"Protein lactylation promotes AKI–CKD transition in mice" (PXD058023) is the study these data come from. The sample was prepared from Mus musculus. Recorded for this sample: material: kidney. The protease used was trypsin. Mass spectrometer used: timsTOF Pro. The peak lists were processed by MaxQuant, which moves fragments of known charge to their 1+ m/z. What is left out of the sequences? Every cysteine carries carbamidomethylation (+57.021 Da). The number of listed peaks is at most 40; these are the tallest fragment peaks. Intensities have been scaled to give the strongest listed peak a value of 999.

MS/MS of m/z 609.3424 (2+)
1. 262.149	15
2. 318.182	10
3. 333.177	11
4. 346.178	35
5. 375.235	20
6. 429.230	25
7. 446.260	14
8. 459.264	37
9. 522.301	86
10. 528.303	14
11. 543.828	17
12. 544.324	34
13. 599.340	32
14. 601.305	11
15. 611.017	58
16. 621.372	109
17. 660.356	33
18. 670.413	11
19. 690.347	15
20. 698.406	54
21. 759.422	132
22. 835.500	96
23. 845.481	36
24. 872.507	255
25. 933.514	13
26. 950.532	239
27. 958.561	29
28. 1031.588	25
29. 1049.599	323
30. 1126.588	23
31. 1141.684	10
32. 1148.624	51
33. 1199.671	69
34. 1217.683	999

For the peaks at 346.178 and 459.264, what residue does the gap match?
A residue mass of 113.084, that of leucine or isoleucine (L/I), matches the observed gap of 113.086.

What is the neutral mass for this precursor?
In daltons, 1216.670, from (m/z − 1.00728) × 2.

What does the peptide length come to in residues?
It contains 10 residues.

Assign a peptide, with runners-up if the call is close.
MK[+86.0368]IVDVIGEK, strong

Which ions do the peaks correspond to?
y3 = 333.18, y4 = 446.26, y6 = 660.36, y7 = 759.42, y8 = 872.51, y9^2 = 543.83, b2 = 346.18, b3 = 459.26, y4-17 = 429.23, y5-17 = 528.30, a2 = 318.18, precursor = 1217.68

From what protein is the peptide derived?
cAMP-dependent protein kinase type II-alpha regulatory subunit (Prkar2a, P12367), residues 268 to 277.